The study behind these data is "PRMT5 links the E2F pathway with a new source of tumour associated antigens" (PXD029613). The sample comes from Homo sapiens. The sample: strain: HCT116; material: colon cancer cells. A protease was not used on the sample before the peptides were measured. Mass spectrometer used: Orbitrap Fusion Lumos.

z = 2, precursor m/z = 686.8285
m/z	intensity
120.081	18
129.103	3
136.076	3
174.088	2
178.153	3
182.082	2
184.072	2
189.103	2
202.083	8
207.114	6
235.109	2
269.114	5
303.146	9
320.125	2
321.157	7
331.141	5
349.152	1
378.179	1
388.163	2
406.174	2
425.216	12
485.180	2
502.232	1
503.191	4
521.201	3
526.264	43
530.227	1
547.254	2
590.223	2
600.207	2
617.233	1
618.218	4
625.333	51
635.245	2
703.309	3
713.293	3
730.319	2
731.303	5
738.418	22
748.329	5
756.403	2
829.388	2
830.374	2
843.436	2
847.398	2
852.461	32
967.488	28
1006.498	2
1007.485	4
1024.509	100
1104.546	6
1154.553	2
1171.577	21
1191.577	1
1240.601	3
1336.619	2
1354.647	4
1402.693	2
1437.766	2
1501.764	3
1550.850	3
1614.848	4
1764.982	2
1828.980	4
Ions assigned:
m/z 182.08: y1
m/z 269.11: y2
m/z 425.22: y3
m/z 526.26: y4
m/z 625.33: y5
m/z 738.42: y6
m/z 852.46: y7
m/z 967.49: y8
m/z 1024.51: y9
m/z 1171.58: y10
m/z 202.08: b3
m/z 349.15: b4
m/z 406.17: b5
m/z 521.20: b6
m/z 635.25: b7
m/z 748.33: b8
m/z 847.40: b9
m/z 1104.55: b11
m/z 1191.58: b12
m/z 1006.50: y9-18
m/z 1007.49: y9-17
m/z 1154.55: y10-17
m/z 1240.60: y11-18
m/z 184.07: b3-18
m/z 331.14: b4-18
m/z 388.16: b5-18
m/z 503.19: b6-18
m/z 617.23: b7-18
m/z 618.22: b7-17
m/z 730.32: b8-18
m/z 731.30: b8-17
m/z 829.39: b9-18
m/z 830.37: b9-17
m/z 174.09: a3
m/z 321.16: a4
m/z 378.18: a5
m/z 207.11: internal SF-28
m/z 235.11: internal SF
m/z 320.13: internal FGD
m/z 120.08: F immonium
m/z 136.08: Y immonium
Peptide candidates:
- GGSFGDNLVTRSY [0.99]
Calculated mass: 1371.6419 Da | Error: +0.4 ppm | Intensity explained: 87% | Bond coverage: 10 of 12 | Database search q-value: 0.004 | Protein: Prelamin-A/C (LMNA, P02545) | Protein positions: 634-646 | Neutral mass: 1371.642 Da | Order taken from the database: G1-S3